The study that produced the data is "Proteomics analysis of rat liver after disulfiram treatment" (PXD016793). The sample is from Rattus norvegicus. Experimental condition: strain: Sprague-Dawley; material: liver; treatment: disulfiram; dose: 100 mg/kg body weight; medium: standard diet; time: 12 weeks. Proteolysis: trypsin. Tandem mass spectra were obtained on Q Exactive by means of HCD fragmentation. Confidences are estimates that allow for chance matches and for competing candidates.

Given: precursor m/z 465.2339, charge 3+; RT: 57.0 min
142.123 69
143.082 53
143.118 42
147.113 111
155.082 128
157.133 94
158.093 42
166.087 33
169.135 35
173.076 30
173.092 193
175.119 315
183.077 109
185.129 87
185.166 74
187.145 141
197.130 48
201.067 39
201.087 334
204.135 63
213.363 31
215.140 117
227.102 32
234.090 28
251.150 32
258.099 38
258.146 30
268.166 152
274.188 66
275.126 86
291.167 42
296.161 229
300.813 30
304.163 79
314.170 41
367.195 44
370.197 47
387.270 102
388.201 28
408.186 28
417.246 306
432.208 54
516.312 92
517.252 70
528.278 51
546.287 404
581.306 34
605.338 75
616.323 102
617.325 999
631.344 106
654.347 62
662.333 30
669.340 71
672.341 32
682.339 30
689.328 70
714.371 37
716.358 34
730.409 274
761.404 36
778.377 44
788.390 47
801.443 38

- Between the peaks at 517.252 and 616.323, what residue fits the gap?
  The gap equals 99.071 and corresponds to valine (V), which has a residue mass of 99.068.

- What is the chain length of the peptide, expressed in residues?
  Residues: 11.

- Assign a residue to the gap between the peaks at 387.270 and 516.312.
  Here the gap is 129.042, a match for glutamate (E) with its residue mass of 129.043.

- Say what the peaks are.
  175.119 -> y1+, 631.344 -> y5+, 616.323 -> b5+, 387.270 -> y3+, 516.312 -> y4+, 275.126 -> b2+, 517.252 -> b4+, 274.188 -> y2+, 370.197 -> b3-H2O+, 778.377 -> y6+, 158.093 -> y1-NH3+

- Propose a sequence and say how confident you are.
  HHLEVM(ox)DELVR (0.99)

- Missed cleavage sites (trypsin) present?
  None present.

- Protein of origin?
  Beta-glucuronidase (Gusb, P06760), residues 421 to 431.

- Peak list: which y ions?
  y1, y2, y3, y4, y5 and y6.